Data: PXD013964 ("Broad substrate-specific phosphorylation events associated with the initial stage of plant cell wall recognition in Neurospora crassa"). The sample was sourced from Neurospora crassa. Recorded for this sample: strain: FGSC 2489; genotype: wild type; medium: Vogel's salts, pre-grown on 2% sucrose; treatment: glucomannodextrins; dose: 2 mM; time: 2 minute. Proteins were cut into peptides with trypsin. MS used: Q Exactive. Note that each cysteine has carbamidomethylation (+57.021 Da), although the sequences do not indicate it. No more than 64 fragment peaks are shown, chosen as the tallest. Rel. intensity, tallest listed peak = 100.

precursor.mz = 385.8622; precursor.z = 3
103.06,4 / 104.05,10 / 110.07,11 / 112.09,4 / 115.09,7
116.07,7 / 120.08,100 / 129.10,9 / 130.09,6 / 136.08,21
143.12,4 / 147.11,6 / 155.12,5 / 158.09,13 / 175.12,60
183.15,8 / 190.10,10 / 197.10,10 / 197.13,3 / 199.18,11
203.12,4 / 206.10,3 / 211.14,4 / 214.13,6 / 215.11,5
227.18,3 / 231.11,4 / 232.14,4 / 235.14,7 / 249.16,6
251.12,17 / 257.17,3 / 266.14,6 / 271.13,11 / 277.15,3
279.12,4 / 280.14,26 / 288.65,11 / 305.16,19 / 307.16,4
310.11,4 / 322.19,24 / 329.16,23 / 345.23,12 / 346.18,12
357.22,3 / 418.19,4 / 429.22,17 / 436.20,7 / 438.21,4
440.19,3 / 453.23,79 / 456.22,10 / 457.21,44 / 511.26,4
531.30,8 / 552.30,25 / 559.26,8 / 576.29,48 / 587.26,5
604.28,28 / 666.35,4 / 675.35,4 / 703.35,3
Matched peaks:
175.12	y1 +R
322.19	y2 +F
453.23	y3 +M
552.30	y4 +V
214.13	b2 +GR
329.16	b3 +D
457.21	b4 +Q
604.28	b5 +F
703.35	b6 +V
158.09	y1-NH3
305.16	y2-NH3
436.20	y3-NH3
197.10	b2-NH3
440.19	b4-NH3
587.26	b5-NH3
429.22	a4
576.29	a5
675.35	a6
231.11	VM internal
251.12	MF-CO internal
279.12	MF internal
104.05	imm(M)
112.09	imm(R-NH3)
120.08	imm(F)
Possible peptides: {"GRDQFVMFR": "99%"}
PTMs: none
Theoretical neutral mass: 1154.5655 Da
Matched intensity: 66%
Backbone bonds with an ion: 7 of 8
Organism: Neurospora crassa
Measured neutral mass: 1154.565 Da
Order taken from the database: G1-R2